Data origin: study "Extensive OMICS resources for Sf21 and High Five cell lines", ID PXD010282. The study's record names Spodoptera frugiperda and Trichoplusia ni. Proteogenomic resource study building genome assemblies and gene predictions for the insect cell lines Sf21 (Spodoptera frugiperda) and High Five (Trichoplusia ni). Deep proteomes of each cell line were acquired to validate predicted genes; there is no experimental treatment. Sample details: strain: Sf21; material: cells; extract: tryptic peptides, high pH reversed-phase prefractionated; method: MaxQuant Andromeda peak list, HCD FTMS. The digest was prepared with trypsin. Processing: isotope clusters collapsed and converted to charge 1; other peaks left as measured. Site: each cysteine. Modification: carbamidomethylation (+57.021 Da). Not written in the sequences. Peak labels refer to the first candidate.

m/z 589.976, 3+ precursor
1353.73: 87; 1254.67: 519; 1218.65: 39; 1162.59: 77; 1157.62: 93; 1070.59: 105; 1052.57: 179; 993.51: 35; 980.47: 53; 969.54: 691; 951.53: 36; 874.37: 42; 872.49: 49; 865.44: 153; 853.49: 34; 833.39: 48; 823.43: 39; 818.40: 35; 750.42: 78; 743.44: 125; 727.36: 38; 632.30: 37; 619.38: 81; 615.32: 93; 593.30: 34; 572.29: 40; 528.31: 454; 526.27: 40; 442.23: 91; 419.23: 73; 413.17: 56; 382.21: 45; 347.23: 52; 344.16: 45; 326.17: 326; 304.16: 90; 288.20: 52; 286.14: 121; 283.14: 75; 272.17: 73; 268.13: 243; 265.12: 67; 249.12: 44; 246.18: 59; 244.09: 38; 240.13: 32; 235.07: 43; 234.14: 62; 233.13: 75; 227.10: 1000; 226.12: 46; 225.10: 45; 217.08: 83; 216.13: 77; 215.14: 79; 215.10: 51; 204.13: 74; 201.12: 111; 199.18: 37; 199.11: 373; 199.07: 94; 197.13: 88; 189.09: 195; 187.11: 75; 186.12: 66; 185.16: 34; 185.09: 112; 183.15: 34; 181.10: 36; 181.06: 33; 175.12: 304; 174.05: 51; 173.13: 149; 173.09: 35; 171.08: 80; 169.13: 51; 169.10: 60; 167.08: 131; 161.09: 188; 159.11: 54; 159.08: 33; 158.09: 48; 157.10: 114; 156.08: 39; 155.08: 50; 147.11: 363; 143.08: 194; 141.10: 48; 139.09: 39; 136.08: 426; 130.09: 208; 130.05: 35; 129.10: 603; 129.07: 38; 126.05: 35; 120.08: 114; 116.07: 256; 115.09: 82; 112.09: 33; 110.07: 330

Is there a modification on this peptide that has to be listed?
No modification to report.

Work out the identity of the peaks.
* 129.10 = y1-H2O+
* 130.09 = y1-NH3+
* 147.11 = y1+
* 161.09 = a2+
* 171.08 = b2-H2O+
* 189.09 = b2+
* 216.13 = y4++
* 246.18 = y2+
* 268.13 = b3-H2O+
* 283.14 = int(PGQ)
* 286.14 = b3+
* 326.17 = int(PEV)
* 382.21 = int(PGQV)
* 528.31 = y5+
* 593.30 = b6-H2O+
* 743.44 = y7+
* 872.49 = y8+
* 951.53 = y9-H2O+
* 969.54 = y9+
* 1052.57 = y10-H2O+
* 1070.59 = y10+
* 1157.62 = y11+
* 1254.67 = y12+
* 1353.73 = y13+

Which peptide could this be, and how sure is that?
STPEVPSTPESKPGQVK
Probability: 99%

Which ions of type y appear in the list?
y1, y2, y4, y5, y7, y8, y9, y10, y11, y12 and y13.